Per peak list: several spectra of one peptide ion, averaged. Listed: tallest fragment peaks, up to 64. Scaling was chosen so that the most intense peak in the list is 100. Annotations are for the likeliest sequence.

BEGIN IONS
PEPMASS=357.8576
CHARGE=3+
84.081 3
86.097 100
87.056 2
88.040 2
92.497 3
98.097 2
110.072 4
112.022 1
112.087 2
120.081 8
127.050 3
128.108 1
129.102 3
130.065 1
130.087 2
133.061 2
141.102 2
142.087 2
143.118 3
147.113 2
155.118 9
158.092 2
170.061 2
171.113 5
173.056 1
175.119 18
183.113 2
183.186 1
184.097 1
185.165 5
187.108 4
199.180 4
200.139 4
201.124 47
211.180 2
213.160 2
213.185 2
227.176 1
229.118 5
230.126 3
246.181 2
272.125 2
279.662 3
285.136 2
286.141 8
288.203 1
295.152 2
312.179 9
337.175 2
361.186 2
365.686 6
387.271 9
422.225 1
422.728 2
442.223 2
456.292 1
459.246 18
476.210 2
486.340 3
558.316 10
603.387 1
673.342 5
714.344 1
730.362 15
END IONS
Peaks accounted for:
imm L/I	86.097
a1	88.040
imm H	110.072
imm R-NH3	112.087
imm F	120.081
int. LG-CO	143.118
y1-NH3	158.092
int. LG	171.113
int. GD	173.056
y1	175.119
int. IL-CO	199.180
a2	201.124
int. IL	227.176
b2	229.118
y3^2+	230.126
int. GDV	272.125
y4^2+	279.662
int. FH	285.136
int. LGD	286.141
y2-NH3	295.152
y2	312.179
y5^2+	337.175
y6^2+	365.686
y7^2+	422.225
y3-NH3	442.223
y3	459.246
y4	558.316
y5	673.342
y6	730.362
Peptide call: N(+0.98)ILGDVFHR
Match confidence: near certain, 99%
Competing matches: nothing close
Elemental formula: C48H74N14O14
Explained intensity: 77%
Bond coverage: 7 of 8
Species: Escherichia coli
Order not fixed by the main ion series: N1-I2

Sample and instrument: Sample source (organism): Escherichia coli. The method of fragmentation was HCD.